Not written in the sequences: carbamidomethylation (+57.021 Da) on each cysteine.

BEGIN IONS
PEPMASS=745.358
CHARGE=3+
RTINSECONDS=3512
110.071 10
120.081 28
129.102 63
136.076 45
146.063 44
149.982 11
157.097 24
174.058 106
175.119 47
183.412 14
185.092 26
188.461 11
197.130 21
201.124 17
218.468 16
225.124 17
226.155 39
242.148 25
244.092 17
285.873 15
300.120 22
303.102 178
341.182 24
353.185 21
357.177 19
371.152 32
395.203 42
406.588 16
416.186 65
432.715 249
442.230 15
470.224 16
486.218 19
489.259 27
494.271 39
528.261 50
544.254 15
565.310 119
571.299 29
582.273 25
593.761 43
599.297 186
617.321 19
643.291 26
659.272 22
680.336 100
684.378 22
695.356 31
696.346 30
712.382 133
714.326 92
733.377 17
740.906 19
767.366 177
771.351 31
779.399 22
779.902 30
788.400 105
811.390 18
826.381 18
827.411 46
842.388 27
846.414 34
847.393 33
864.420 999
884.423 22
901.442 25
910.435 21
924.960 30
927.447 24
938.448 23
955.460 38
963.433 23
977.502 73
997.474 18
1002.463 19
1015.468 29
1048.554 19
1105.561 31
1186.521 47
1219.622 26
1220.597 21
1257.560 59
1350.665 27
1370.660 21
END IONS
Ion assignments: 175.119 = y1 +R; 395.203 = y3 +GY; 494.271 = y4 +V; 565.310 = y5 +A; 680.336 = y6 +D; 767.366 = y7 +S; 864.420 = y8 +P; 432.715 = y8(2+); 977.502 = y9 +L; 489.259 = y9(2+); 1048.554 = y10 +A; 1105.561 = y11 +G; 1219.622 = y12 +N; 1350.665 = y13 +M; 788.400 = y15(2+) +PK; 174.058 = b1 +(+42.01)-M; 303.102 = b2 +E; 416.186 = b3 +L; 544.254 = b4 +Q; 659.272 = b5 +D; 884.423 = b7 +PK; 1015.468 = b8 +M; 1186.521 = b10 +NG; 593.761 = b10(2+); 1257.560 = b11 +A; 1370.660 = b12 +L; 846.414 = y8-H2O; 847.393 = y8-NH3; 779.399 = y15-H2O(2+); 779.902 = y15-NH3(2+); 901.442 = y17-NH3(2+); 826.381 = b15-H2O(2+); 146.063 = a1; 129.102 = int. VG-CO; 157.097 = int. VG; 185.092 = int. PS; 226.155 = int. PK; 242.148 = int. LQ; 244.092 = int. QD; 300.120 = int. PSD; 341.182 = int. DPK; 357.177 = int. LQD; 470.224 = int. PSDAV; 486.218 = int. ELQD; 528.261 = int. PKMNG; 599.297 = int. PKMNGA; 136.076 = immonium Y
Top candidate: (+42.01)-MELQDPKMNGALPSDAVGYR
Conf.: 99%
Modifications: acetylation on the N-terminus
Calculated monoisotopic mass: 2233.0507 Da
Explained intensity: 77%
Cleavages seen: 17 of 19
From protein: Sodium-coupled neutral amino acid transporter 5 (SLC38A5, Q8WUX1)
Protein positions: 1-20
Organism: Homo sapiens

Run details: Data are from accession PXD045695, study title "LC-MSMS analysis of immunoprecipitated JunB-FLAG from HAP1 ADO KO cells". Source organism: Homo sapiens. The study asks whether N-terminal cysteine proteins are acetylated by NatA or oxidised by the oxygen-sensing enzyme ADO. Here, FLAG-tagged JunB was immunoprecipitated from ADO knockout HAP1 cells treated with control siRNA or siRNA against NAA10 or NAA20, with two biological replicates each. The JunB N-terminal acetylation status was then determined by LC-MS/MS. Experimental condition: strain: HAP1; material: cells; genotype: ADO knockout, transfected with JUNB-FLAG plasmid; health: chronic myelogenous leukemia derived cell line; treatment: non-targeting control siRNA; dose: 25 nM siRNA; medium: IMDM; extract: JUNB-FLAG immunoprecipitation (Flag-Trap), Arg-C digest. Acquisition details: instrument Orbitrap Eclipse, fragmentation HCD.